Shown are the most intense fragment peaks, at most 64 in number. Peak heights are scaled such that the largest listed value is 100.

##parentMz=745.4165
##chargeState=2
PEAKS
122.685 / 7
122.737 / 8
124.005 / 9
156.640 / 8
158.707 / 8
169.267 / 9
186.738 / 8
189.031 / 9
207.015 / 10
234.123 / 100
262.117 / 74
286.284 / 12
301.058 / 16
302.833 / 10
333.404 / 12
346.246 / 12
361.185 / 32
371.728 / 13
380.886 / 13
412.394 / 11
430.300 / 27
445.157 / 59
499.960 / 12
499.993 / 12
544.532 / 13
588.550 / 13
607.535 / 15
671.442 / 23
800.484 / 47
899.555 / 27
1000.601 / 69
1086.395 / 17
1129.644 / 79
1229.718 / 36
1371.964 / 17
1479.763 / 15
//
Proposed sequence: NFVETVELQIGLK 99%
Molecular formula: C68H112N16O21
Monoisotopic mass: 1488.8188 Da
Precursor mass error: -0.2 ppm
Explained intensity: 56%
Protein: Large ribosomal subunit protein uL1y (RPL10AB, P59230)
Location: 26-38
Neutral mass: 1488.818 Da
Residues whose order the peaks leave open: N1-F2, L8-Q9, I10-K13
What each peak is: a2 = 234.123 | b2 = 262.117 | b3 = 361.185 | y4 = 430.300 | y6 = 671.442 | y7 = 800.484 | y8 = 899.555 | y9 = 1000.601 | y10 = 1129.644

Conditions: Organism: Arabidopsis thaliana. Soluble leaf proteins immunoprecipitated with anti-YFP µMACS beads; TCA precipitation, microwave trypsin digestion, optional Phoenix cleanup; nanoAcquity C18 90-min gradient, Q Exactive DDA top12 HCD; MaxQuant. Experimental condition: strain: Col-0; extract: anti-YFP co-immunoprecipitate. For digestion, trypsin was used. MS instrument: Q Exactive. Fragment m/z values are singly charged equivalents where a charge could be assigned, and as recorded otherwise.